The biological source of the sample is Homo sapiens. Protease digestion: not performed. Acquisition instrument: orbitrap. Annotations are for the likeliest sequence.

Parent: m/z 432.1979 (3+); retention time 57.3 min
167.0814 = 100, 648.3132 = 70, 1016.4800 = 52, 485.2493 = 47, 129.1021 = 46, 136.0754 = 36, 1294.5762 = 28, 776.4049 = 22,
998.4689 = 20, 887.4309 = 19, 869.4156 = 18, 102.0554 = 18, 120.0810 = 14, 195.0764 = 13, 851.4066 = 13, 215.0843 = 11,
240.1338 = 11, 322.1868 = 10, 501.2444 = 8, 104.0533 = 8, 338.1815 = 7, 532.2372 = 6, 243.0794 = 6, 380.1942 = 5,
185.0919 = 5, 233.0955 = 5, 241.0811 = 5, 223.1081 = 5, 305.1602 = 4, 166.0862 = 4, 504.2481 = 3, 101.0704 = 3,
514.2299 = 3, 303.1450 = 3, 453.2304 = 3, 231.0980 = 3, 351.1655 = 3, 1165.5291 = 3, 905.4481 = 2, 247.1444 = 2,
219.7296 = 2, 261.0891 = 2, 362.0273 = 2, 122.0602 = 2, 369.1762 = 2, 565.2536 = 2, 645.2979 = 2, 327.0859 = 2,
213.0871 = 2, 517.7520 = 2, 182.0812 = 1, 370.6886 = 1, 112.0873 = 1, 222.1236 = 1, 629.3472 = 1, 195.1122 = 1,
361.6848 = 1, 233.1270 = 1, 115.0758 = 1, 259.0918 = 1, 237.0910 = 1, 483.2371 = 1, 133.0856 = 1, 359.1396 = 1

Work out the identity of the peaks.
166.0862 is y1 +F, 322.1868 is y2 +R, 485.2493 is y3 +Y, 648.3132 is y4 +Y, 776.4049 is y5 +K, 905.4481 is y6 +E, 453.2304 is y6(2+), 517.7520 is y7(2+) +E, 1165.5291 is y8 +M, 261.0891 is b2 +EM, 565.2536 is b8(2+), 305.1602 is y2-NH3, 380.1942 is y5-NH3(2+), 887.4309 is y6-H2O, 1016.4800 is y7-H2O, 243.0794 is b2-H2O, 102.0554 is a1, 233.0955 is a2, 1294.5762 is p, 231.0980 is internal EE-CO, 241.0811 is internal EE-H2O, 259.0918 is internal EE, 483.2371 is internal YYR, 104.0533 is imm M, 112.0873 is imm R-NH3, 120.0810 is imm F, 136.0754 is imm Y

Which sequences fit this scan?
EMEEKYYRF (99%)

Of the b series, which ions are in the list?
b2 and b8.

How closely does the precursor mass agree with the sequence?
The m/z calculates to 432.1973, so the error is +1.5 ppm.

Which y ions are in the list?
y1, y2, y3, y4, y5, y6, y7 and y8.